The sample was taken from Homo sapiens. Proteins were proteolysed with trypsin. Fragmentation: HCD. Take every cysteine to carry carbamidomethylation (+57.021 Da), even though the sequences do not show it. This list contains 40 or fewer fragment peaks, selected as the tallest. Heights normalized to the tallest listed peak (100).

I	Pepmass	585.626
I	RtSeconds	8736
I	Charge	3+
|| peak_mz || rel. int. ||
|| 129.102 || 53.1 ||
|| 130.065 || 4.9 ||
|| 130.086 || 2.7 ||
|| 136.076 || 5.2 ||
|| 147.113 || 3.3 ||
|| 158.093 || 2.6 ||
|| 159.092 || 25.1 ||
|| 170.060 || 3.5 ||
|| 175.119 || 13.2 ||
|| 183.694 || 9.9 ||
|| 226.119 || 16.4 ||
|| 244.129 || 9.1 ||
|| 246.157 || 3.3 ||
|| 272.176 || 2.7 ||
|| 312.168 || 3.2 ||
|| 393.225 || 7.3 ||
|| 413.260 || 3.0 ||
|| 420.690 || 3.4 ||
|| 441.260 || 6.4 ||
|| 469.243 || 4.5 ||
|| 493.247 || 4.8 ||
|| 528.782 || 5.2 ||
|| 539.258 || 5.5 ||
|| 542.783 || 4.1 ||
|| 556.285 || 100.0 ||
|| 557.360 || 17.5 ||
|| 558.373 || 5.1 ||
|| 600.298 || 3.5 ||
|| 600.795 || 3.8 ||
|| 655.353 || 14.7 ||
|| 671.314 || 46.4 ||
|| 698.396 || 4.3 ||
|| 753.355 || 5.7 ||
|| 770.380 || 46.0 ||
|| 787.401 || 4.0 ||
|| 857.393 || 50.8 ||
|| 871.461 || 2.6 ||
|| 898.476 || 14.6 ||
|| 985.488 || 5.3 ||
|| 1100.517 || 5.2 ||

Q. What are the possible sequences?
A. {"RNGIDVDKWDYFAR": 0.99}

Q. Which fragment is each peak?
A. immonium Y 136.08, y1-NH3 158.09, immonium W 159.09, y1 175.12, internal DK 244.13, y2 246.16, y3 393.23, a4 413.26, y6-NH3^2 420.69, b4 441.26, y7^2 493.25, b5-NH3 539.26, b9^2 542.78, b5 556.29, b10^2 600.30, b10^2 M+1 600.80, b6 655.35, y5 671.31, b7-NH3 753.36, b7 770.38, y6 857.39, b8 898.48, y7 985.49, y8 1100.52